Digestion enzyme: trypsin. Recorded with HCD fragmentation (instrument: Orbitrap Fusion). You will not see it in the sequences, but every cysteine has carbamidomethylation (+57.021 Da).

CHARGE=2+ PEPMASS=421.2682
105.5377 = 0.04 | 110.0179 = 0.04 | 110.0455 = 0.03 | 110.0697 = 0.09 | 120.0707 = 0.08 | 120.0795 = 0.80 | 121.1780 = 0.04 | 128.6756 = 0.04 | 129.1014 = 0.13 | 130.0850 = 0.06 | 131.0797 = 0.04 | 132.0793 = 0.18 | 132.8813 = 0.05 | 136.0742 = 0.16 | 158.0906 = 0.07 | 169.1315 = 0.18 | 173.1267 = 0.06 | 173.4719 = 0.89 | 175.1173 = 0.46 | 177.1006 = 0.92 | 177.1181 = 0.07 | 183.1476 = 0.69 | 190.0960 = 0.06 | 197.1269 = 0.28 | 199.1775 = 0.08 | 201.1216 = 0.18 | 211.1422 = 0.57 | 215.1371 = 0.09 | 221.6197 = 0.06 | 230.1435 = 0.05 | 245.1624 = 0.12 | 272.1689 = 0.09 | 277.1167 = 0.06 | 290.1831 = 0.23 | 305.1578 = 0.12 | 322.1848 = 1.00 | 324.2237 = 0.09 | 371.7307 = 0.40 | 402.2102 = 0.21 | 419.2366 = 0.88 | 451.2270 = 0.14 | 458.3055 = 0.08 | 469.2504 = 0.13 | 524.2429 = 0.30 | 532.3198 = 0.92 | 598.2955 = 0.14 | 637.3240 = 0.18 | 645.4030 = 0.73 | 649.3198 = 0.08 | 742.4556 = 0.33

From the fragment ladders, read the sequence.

The precursor at m/z 421.2682, charge 2+, has a neutral mass of 840.522 Da.

Take water plus a proton (19.018) as the start and read the y series from the C-terminus:
y1 175.1173: +156.0995 = R
y2 322.1848: +147.0675 = F
y3 419.2366: +97.0518 = P
y4 532.3198: +113.0832 = L/I
y5 645.4030: +113.0832 = L/I
y6 742.4556: +97.0526 = P
Final y -> MH+: 99.07 = V

Record: peptide VPIIPFR, matched; mass 840.522 Da, calculated. These steps cannot tell L from I.

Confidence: 99%
Peaks accounted for: imm. F at 120.0795 | y1-NH3 at 158.0906 | a2 at 169.1315 | y1 at 175.1173 | PI-CO internal at 183.1476 | b2 at 197.1269 | PI internal at 211.1422 | y2-NH3 at 305.1578 | y2 at 322.1848 | PII internal at 324.2237 | y6++ at 371.7307 | y3-NH3 at 402.2102 | y3 at 419.2366 | y4 at 532.3198 | y5 at 645.4030 | y6 at 742.4556